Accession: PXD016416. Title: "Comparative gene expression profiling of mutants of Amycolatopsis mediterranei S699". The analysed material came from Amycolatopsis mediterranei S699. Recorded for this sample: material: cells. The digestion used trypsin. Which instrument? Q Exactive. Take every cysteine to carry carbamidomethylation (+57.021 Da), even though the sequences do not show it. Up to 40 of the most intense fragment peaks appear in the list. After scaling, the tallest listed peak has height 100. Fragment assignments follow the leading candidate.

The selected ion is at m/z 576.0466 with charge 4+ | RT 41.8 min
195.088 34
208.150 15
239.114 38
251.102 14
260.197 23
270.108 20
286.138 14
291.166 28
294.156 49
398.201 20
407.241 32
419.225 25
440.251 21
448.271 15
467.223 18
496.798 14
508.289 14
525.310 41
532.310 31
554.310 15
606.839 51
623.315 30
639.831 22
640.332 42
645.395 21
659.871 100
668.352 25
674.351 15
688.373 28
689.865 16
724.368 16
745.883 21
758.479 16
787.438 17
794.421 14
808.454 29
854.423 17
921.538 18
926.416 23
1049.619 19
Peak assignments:
- 260.20: y2 +IK
- 758.48: y7
- 448.27: y8++ +H
- 496.80: y9++ +P
- 1049.62: y10 +G
- 525.31: y10++
- 606.84: y11++ +Y
- 688.37: y12++ +Y
- 745.88: y13++ +D
- 508.29: b5
- 623.32: b6 +D
- 724.37: b7 +T
- 926.42: b9 +SD
- 467.22: int. THLD
Candidate: GVTHLDTSDYYGPHTVNALIK
Confidence: fairly high
Molecular formula: C103H157N27O33
Calculated mass: 2300.1437 Da
Error: +5.9 ppm
Bonds covered: 11 of 20
Protein: Oxidoreductase (RAM_41750, A0A9R0P5V8)
Position in protein: 52-72
Stretches of unproven order: G1-L5, T15-L19, I20-K21